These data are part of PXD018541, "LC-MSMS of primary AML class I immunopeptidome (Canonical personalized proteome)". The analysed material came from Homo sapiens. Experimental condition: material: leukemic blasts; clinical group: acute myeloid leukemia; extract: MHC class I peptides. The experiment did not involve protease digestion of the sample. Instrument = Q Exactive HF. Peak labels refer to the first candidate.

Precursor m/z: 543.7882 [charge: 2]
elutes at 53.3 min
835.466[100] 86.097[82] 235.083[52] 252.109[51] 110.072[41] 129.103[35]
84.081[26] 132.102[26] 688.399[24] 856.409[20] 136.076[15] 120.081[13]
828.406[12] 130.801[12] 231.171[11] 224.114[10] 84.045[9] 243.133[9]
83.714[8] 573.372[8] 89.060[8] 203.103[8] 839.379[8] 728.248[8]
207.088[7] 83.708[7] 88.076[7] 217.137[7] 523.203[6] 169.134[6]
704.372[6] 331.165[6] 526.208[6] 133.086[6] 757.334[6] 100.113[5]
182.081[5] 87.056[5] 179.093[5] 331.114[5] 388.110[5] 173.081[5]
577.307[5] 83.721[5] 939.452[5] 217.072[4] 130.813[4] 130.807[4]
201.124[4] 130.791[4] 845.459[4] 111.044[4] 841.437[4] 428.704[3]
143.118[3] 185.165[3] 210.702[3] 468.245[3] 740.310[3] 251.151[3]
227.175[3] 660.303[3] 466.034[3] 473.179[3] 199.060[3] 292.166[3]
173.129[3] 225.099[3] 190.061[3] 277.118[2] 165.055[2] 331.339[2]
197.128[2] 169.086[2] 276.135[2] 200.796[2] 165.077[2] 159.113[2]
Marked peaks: y(7) (835.47), L/I immonium (86.10), b(2)-NH3 (235.08), b(2) (252.11), H immonium (110.07), y(1) (132.10), y(6) (688.40), b(7) (856.41), F immonium (120.08), a(7) (828.41), y(2) (231.17), a(2) (224.11), y(5) (573.37), b(7)-NH3 (839.38), b(6) (757.33), a(1) (87.06), b(7)++ (428.70), b(6)-NH3 (740.31)
Proposed peptide: NHFDRSVVL
Est. probability: 99%
Elemental formula: C48H75N15O14
Theoretical neutral mass: 1085.5618 Da
Intensity explained: 58%
Protein match: Transmembrane protein 131-like (TMEM131L, A2VDJ0)
Residues: 414-422
Measured neutral mass: 1085.562 Da